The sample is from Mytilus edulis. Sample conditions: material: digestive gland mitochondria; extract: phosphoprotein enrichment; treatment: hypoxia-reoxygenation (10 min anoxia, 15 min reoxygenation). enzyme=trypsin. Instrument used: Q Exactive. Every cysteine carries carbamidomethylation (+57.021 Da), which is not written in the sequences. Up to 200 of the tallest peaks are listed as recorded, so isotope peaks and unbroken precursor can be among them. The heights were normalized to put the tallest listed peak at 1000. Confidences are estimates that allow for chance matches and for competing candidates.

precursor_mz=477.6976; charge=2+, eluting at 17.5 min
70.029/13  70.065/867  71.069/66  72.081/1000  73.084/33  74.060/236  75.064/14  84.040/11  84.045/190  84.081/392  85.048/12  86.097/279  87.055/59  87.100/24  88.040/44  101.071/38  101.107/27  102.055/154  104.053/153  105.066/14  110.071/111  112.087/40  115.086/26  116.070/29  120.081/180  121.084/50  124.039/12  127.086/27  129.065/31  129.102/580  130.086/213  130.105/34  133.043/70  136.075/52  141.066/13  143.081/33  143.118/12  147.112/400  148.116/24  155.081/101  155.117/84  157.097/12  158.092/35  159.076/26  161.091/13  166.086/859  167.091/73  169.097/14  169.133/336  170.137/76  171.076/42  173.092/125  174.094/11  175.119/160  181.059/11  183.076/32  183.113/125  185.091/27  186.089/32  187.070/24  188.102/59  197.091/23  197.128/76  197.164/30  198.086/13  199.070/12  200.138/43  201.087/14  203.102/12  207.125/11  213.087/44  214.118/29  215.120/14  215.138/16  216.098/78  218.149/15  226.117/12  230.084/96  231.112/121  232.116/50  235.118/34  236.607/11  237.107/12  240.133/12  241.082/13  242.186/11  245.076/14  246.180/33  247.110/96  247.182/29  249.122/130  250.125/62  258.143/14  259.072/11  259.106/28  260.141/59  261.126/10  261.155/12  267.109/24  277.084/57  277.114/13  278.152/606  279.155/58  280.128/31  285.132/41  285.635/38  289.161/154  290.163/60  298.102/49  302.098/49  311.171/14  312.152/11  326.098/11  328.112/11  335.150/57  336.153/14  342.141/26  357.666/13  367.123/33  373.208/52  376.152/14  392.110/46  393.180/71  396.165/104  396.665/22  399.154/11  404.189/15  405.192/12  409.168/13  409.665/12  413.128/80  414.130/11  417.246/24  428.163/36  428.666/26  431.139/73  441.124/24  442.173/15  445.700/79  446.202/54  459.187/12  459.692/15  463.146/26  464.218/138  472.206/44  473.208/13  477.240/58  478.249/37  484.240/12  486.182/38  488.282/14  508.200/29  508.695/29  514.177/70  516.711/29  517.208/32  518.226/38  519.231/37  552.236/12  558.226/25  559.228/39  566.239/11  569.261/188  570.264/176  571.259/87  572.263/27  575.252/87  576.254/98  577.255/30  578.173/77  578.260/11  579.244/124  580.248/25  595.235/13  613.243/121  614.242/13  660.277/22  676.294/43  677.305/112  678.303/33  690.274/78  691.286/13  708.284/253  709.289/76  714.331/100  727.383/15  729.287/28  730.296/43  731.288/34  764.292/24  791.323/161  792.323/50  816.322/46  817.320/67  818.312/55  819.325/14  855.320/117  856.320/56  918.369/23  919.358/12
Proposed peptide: VM[+15.9949]EDADMK (confident)
Elemental formula: C37H63N9O16S2
Precursor mass error: -2.9 ppm
Explained intensity: 41%
Observed mass: 953.381 Da
Order taken from the database: none
Explained peaks: V immonium = 72.081 | V immonium isotope = 73.084 | E-H2O immonium = 84.045 | K-NH3 immonium = 84.081 | E-H2O immonium isotope = 85.048 | D immonium = 88.040 | K immonium = 101.107 | E immonium = 102.055 | M immonium = 104.053 | y1-H2O+ = 129.102 | y1-NH3+ = 130.086 | y1-H2O+ isotope = 130.105 | y1+ = 147.112 | y1+ isotope = 148.116 | b2-CH4SO+ = 183.113 | b2+ = 247.110 | y2-H2O+ = 260.141 | y2-NH3+ = 261.126 | y2+ = 278.152 | y2+ isotope = 279.155 | int. DAD = 302.098 | b3-CH4SO+ = 312.152 | b3+ = 376.152 | int. M[+15.9949]ED = 392.110 | y3+ = 393.180 | y7-CH4SO++ = 396.165 | y7-CH4SO++ isotope = 396.665 | y7++ = 428.163 | y7++ isotope = 428.666 | int. EDAD = 431.139 | precursor-CH4SO++ = 445.700 | precursor-CH4SO++ isotope = 446.202 | int. M[+15.9949]EDA = 463.146 | y4+ = 464.218 | y5+ = 579.244 | y5+ isotope = 580.248 | b6-CH4SO+ = 613.243 | b6-CH4SO+ isotope = 614.242 | y6-H2O+ = 690.274 | y6+ = 708.284 | y6+ isotope = 709.289 | y7-CH4SO+ = 791.323 | y7-CH4SO+ isotope = 792.323 | y7+ = 855.320 | y7+ isotope = 856.320